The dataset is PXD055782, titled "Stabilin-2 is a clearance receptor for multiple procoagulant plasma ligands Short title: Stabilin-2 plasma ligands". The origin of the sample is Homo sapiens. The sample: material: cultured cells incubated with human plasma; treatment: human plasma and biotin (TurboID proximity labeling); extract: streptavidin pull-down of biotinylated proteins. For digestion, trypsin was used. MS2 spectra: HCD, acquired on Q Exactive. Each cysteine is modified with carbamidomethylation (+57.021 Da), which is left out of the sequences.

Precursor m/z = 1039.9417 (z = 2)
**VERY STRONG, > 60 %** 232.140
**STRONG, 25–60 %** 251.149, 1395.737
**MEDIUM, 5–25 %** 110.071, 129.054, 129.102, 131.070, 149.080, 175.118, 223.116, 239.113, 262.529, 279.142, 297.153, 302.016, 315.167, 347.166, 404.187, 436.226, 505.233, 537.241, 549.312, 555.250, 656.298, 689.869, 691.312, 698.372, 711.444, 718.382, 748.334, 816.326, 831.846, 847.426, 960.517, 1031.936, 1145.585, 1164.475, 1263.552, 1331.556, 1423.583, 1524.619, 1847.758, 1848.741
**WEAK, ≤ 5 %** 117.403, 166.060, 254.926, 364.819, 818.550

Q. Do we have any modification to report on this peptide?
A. Yes, the peptide bears deamidation on N17.

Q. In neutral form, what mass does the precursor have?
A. 2077.869 Da = 2 × (m/z − 1.00728).

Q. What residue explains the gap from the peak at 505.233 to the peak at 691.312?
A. Observed 186.079, residue mass 186.079, matched to tryptophan (W).

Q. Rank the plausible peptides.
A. TGTGTHTCVCQQGWTGN(deam)GR (firm, 99%)

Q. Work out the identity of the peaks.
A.
| m/z | ion |
|---|---|
| 110.071 | immonium H |
| 175.118 | y_1 |
| 232.140 | y_2 |
| 239.113 | int(TH) |
| 347.166 | y_3 |
| 404.187 | y_4 |
| 505.233 | y_5 |
| 537.241 | b_6-H2O |
| 555.250 | b_6 |
| 656.298 | b_7 |
| 691.312 | y_6 |
| 748.334 | y_7 |
| 816.326 | b_8 |
| 1164.475 | y_10 |
| 1263.552 | y_11 |
| 1423.583 | y_12 |
| 1524.619 | y_13 |